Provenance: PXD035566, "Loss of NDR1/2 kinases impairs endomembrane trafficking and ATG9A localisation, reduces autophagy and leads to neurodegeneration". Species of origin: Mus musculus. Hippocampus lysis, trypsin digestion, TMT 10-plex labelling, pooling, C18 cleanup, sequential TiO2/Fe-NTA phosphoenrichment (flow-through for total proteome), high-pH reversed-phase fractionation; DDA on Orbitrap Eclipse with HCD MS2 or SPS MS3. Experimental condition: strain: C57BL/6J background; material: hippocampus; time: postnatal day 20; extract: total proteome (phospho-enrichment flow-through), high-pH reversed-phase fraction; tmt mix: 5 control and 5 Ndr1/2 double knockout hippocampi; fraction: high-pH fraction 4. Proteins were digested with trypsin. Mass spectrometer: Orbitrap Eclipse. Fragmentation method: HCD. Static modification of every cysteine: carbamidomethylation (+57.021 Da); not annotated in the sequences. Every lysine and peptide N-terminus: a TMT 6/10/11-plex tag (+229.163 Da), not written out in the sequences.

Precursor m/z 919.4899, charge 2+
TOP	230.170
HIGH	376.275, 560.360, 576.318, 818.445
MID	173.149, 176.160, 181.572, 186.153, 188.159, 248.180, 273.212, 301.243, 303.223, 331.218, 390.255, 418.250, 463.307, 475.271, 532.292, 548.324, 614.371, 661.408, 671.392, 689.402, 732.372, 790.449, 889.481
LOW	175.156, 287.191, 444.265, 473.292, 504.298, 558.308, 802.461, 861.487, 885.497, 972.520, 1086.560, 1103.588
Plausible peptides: {"TSGTLEAM(+15.99)NQPSK": 0.99}
Formula: C71[13C]8H134N18[15N]2O27S
Monoisotopic mass: 1836.9657 Da
Mass error: -0.3 ppm
Intensity explained: 77%
Bonds covered: 11 of 12
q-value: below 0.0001
Order not shown by the fragments: N9-Q10
Matched peaks: 230.17 whole tag | 303.22 a1 | 331.22 b1 | 376.28 y1 | 390.26 a2 | 418.25 b2 | 463.31 y2 | 475.27 b3 | 548.32 a4 | 558.31 b4-H2O | 560.36 y3 | 576.32 b4 | 661.41 a5 | 671.39 b5-H2O | 689.40 b5 | 790.45 a6 | 802.46 y5 | 818.45 b6 | 861.49 a7 | 885.50 y6-CH4SO | 889.48 b7 | 972.52 b8-CH4SO | 1086.56 b9-CH4SO